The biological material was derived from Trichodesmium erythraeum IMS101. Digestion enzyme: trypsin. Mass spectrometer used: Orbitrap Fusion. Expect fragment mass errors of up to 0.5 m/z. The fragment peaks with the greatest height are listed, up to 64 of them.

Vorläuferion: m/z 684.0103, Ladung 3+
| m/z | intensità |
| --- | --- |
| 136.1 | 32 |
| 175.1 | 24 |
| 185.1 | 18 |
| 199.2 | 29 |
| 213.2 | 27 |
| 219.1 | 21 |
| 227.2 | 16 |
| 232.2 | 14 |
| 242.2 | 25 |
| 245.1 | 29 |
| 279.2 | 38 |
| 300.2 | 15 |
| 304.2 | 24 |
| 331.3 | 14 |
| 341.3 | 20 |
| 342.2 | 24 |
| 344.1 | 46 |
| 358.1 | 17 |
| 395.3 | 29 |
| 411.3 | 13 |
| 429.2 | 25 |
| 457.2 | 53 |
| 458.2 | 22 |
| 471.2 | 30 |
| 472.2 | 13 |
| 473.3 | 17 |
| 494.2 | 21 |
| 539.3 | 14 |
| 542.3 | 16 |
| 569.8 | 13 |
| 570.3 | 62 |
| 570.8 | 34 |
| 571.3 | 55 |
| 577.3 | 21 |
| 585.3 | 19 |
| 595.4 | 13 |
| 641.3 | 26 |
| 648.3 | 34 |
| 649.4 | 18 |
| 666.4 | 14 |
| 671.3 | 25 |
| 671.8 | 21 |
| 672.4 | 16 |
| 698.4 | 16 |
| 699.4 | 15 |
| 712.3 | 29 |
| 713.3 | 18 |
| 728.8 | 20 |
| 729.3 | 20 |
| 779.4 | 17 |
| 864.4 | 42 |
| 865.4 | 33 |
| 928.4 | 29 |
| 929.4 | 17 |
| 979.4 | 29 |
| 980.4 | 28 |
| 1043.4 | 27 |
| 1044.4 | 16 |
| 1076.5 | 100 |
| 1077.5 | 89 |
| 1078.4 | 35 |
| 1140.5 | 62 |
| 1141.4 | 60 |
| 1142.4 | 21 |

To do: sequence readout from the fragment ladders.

The precursor at m/z 684.0103 with charge 3+ has a neutral mass of 2049.009 Da.

From the C-terminus, the y series, with water plus one proton (19.018) as its origin:
y1 175.1: +156.1 = R
y2 232.2: +57.1 = G
y3 395.3: +163.1 = Y
y4 494.2: +98.9 = V
y5 641.3: +147.1 = perhaps F, or M(+15.99)
y6 712.3: +71.0 = A
y8 928.4: +216.1 = a gap that could be D + T, or E + S
y9 1043.4: +115.0 = D
y10 1140.5: +97.1 = P
Last y ion to whole peptide (MH+): 909.5 = a gap (residues unknown)

Reading from the N-terminal end, the b series starts at a proton (1.007):
b2 227.2: +226.2 = a gap that could be E + P, or L/I + L/I
b3 342.2: +115.0 = D
b4 471.2: +129.0 = E
b5 570.3: +99.1 = V

Between the cleavages of b 570.3 and y 1140.5, by the precursor mass: 340.2 = a gap (residues unknown)

These singly charged ions give only part of the sequence: {226.2}DEV{340.2}PD{216.1}A{147.1}VYGR.

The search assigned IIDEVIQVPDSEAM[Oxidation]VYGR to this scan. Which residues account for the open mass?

II weighs 226.168, for the gap of 226.2.
IQV weighs 340.211, for the gap of 340.2.
SE weighs 216.075, for the gap of 216.1.
M[Oxidation] weighs 147.035, for the gap of 147.1.
Whole peptide: calculated 2049.009 Da, measured 2049.009.

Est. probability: 99%
Peak assignments: {"imm. Y": 136.1, "y1": 175.1, "a2": 199.2, "b2": 227.2, "y2": 232.2, "b3": 342.2, "y3": 395.3, "b4": 471.2, "y4": 494.2, "a5": 542.3, "b5": 570.3, "y10^2": 570.8, "y5": 641.3, "y6": 712.3, "y8": 928.4, "y8 iso1": 929.4, "y9": 1043.4, "y9 iso1": 1044.4, "y10": 1140.5}